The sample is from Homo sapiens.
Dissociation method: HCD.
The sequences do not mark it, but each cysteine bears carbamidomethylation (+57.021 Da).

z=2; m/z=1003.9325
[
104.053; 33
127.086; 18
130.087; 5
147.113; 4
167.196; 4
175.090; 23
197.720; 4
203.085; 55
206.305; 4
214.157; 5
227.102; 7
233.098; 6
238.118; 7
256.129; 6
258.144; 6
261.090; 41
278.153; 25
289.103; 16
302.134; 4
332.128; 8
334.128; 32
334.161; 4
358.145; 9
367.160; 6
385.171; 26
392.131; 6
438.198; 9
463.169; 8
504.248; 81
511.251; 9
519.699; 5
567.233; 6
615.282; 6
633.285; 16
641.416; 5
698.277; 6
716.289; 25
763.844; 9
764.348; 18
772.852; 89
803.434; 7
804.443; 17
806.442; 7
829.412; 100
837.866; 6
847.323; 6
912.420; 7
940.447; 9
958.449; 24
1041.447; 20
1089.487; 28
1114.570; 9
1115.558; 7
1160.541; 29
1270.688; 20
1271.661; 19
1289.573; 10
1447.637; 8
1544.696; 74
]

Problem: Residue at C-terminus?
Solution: K, lysine.

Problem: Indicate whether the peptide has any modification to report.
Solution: None.

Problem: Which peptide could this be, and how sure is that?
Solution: AMMEPGTEAMEPVEPEMK
Match confidence: very strong, 99%

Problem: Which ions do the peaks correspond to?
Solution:
829.41,y7
772.85,y14++
504.25,y4
1544.70,y14
203.09,b2
261.09,int. ME
104.05,immonium M
334.13,b3
1160.54,y10
1089.49,y9
385.17,int. EPGT
278.15,y2
958.45,y8
175.09,a2
764.35,y14-NH3++
633.29,y5
1289.57,y11
763.84,y14-H2O++
940.45,y8-H2O
358.15,int. MEP
332.13,int. EAM
1447.64,y13
463.17,b4
238.12,int. PGT-H2O
227.10,int. EP
615.28,y5-H2O
392.13,int. MME
847.32,b8
256.13,int. PGT
130.09,y1-NH3
302.13,int. TEA
147.11,y1

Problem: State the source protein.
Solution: DNA-directed RNA polymerase I subunit RPA34 (POLR1G, O15446), residues 338 to 355.

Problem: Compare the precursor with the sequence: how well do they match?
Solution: Calculation gives m/z 1003.9325, hence an error of 0.0 ppm.

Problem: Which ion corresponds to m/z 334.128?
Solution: The ion at m/z 334.128 is b3, corresponding to the first 3 residues (AMM), charge 1+.